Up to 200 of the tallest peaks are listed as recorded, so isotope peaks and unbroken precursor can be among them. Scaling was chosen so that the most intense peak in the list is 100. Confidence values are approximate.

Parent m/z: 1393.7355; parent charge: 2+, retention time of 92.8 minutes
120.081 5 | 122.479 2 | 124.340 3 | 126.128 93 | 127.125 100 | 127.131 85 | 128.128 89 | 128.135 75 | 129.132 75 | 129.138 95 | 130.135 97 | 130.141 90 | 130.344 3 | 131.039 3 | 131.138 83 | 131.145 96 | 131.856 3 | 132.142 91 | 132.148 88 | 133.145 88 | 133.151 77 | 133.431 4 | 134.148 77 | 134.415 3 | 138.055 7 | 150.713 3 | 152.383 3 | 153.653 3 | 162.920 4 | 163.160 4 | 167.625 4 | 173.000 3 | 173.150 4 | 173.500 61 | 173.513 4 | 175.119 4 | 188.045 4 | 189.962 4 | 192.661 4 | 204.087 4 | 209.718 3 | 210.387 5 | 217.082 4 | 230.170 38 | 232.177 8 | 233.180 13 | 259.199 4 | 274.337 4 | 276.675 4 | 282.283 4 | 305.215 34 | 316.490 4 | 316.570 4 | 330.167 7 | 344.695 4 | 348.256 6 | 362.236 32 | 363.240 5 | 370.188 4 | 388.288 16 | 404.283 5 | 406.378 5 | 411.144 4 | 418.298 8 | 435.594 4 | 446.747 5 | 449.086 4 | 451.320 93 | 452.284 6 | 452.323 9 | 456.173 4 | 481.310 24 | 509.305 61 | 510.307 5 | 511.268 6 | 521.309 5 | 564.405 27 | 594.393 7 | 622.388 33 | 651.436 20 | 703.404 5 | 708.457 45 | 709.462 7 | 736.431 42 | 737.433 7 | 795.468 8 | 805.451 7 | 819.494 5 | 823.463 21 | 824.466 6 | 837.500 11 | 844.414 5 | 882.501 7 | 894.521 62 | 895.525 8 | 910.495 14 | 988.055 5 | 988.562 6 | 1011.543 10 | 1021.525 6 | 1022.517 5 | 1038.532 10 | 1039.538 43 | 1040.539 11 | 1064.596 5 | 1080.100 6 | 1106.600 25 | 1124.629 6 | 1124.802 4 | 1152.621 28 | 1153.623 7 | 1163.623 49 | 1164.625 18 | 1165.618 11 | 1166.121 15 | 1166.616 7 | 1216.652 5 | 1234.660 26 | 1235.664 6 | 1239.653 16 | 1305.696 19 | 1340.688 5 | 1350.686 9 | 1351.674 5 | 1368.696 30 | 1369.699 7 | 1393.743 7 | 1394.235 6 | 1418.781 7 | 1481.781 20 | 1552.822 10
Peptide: [TMTpro]-GFLNSSELSELAAGPDGEGSLK[TMTpro] (very high)
Modifications: a TMTpro tag on the N-terminus and a TMTpro tag on K22
Chemical formula: C109[13C]14H198N26[15N]4O42
Theoretical neutral mass: 2785.4631 Da
Error: -2.4 ppm
Explained intensity: 86%
Bond coverage: 20 of 21
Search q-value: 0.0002
Protein: Elongation factor Ts, mitochondrial (Tsfm, Q9QYU2)
Observed mass: 2785.456 Da
Peak labels:
mz,ion
127.125,reporter ion
130.135,reporter ion
131.145,reporter ion
129.138,reporter ion
451.320,y1+
126.128,reporter ion
132.142,reporter ion
130.141,reporter ion
128.128,reporter ion
133.145,reporter ion
132.148,reporter ion
127.131,reporter ion
131.138,reporter ion
133.151,reporter ion
134.148,reporter ion
128.135,reporter ion
129.132,reporter ion
894.521,y6+
509.305,b2+
1163.623,y9+
708.457,y4+
1039.538,b7+
736.431,b4+
305.215,tag ion
622.388,b3+
362.236,b1+
1368.696,b10+
1152.621,b8+
564.405,y2+
1234.660,y10+
1106.600,y8+
481.310,a2+
823.463,b5+
1481.781,b11+
651.436,y3+
1305.696,y11+
1164.625,y9+ iso1
1239.653,b9+
910.495,b6+
1040.539,b7+ iso1
837.500,y5+
1165.618,y9+ iso2
1011.543,a7+
1552.822,b12+
1350.686,b10-H2O+
452.323,y1+ iso1
895.525,y6+ iso1
795.468,a5+
709.462,y4+ iso1
1369.699,b10+ iso1
1418.781,y12+
882.501,a6+
737.433,b4+ iso1
1393.743,precursor++
594.393,a3+
1153.623,b8+ iso1
805.451,b5-H2O+
1166.616,y9+ iso3
330.167,internal SEL
1394.235,precursor++ iso1
1021.525,b7-H2O+
1235.664,y10+ iso1
824.466,b5+ iso1
1124.629,a8+
1216.652,y10-H2O+
510.307,b2+ iso1
120.081,imm. F
819.494,y5-H2O+
363.240,b1+ iso1
456.173,internal PDGEG
217.082,internal SE

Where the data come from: This sample is of Rattus norvegicus origin. Sample conditions: material: whole brain. Proteolytic enzyme: trypsin. MS2 spectra: HCD, acquired on Orbitrap Fusion.